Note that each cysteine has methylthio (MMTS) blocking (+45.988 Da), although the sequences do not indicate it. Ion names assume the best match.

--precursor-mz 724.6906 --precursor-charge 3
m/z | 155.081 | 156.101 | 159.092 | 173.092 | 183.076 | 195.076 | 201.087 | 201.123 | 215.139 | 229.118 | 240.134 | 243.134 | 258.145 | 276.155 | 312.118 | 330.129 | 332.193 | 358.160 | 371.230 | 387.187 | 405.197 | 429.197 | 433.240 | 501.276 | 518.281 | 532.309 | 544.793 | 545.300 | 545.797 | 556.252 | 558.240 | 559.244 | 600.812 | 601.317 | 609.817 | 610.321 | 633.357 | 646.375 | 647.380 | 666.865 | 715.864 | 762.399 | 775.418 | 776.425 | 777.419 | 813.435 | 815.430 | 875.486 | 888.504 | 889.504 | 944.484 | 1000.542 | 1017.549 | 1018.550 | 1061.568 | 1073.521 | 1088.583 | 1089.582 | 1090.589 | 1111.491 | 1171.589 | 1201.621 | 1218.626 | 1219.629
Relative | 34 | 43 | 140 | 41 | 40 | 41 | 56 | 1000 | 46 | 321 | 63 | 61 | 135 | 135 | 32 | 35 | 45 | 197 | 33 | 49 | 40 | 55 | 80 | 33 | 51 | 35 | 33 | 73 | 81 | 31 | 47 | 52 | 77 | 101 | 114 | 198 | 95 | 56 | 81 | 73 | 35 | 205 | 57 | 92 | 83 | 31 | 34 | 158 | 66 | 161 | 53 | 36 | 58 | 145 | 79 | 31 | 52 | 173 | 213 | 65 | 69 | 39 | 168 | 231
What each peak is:
mz,ion
332.193,y3
433.240,y4
532.309,y5
633.357,y6
762.399,y7
875.486,y8
1061.568,y9
556.252,b10^2
258.145,y2-NH3
195.076,b2-NH3
159.092,immonium W
Peptide call: NPEQDKEAQAWIETVTGQK
How sure: 90%
Share of listed intensity explained: 17%; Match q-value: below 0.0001; Source protein: Transgelin (LOC103518515, A0A1S3DH29); Order not shown by the fragments: N1-A10, G17-K19

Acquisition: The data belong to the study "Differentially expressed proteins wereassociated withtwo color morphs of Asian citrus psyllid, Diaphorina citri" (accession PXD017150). Sampled organism(s): Diaphorina citri. The protein sample was treated with trypsin for digestion. Mass spectrometer used: Q Exactive.